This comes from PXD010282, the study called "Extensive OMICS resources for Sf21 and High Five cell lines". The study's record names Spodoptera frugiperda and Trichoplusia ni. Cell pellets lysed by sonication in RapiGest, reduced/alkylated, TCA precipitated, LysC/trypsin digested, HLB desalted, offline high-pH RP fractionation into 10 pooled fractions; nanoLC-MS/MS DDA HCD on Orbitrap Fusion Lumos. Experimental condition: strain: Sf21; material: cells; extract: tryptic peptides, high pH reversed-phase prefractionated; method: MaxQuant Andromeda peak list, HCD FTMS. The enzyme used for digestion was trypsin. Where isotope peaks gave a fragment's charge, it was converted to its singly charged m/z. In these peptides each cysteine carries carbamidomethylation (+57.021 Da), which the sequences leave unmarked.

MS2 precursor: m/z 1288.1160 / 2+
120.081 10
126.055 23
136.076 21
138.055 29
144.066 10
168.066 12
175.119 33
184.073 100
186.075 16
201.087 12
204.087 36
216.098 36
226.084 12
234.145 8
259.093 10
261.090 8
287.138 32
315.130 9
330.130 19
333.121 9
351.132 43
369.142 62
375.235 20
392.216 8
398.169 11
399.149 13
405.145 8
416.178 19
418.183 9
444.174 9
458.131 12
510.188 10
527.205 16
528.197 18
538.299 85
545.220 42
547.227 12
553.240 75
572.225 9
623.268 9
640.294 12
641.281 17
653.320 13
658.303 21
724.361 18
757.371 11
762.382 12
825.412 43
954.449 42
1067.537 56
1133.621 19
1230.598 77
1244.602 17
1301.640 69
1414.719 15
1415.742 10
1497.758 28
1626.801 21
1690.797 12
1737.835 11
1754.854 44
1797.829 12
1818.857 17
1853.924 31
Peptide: TNAEEIVQEM[Oxidation]LAYLETADYSIR
Confidence: almost certain
Modified residues: oxidation on M10; Formula: C111H175N27O41S; Backbone bonds with an ion: 18 of 21; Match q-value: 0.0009; Measured neutral mass: 2574.217 Da; Order taken from the database: T1-N2, E9-M10, S20-I21
Peak labels:
m/z 136.076: Imm-Y
m/z 175.119: y(1)
m/z 201.087: internal-AE
m/z 216.098: b(2)
m/z 259.093: internal-EE
m/z 287.138: b(3)
m/z 315.130: internal-NAE
m/z 330.130: internal-AEE
m/z 375.235: y(3)
m/z 398.169: b(4)-H2O
m/z 399.149: b(4)-NH3
m/z 405.145: internal-QEM[Oxidation]
m/z 416.178: b(4)
m/z 444.174: internal-NAEE
m/z 527.205: b(5)-H2O
m/z 528.197: b(5)-NH3
m/z 538.299: y(4)
m/z 545.220: b(5)
m/z 640.294: b(6)-H2O
m/z 641.281: b(6)-NH3
m/z 653.320: y(5)
m/z 658.303: b(6)
m/z 724.361: y(6)
m/z 757.371: b(7)
m/z 825.412: y(7)
m/z 954.449: y(8)
m/z 1067.537: y(9)
m/z 1230.598: y(10)
m/z 1301.640: y(11)
m/z 1414.719: y(12)
m/z 1497.758: y(13)-CH4SO
m/z 1626.801: y(14)-CH4SO
m/z 1690.797: y(14)
m/z 1754.854: y(15)-CH4SO
m/z 1818.857: y(15)
m/z 1853.924: y(16)-CH4SO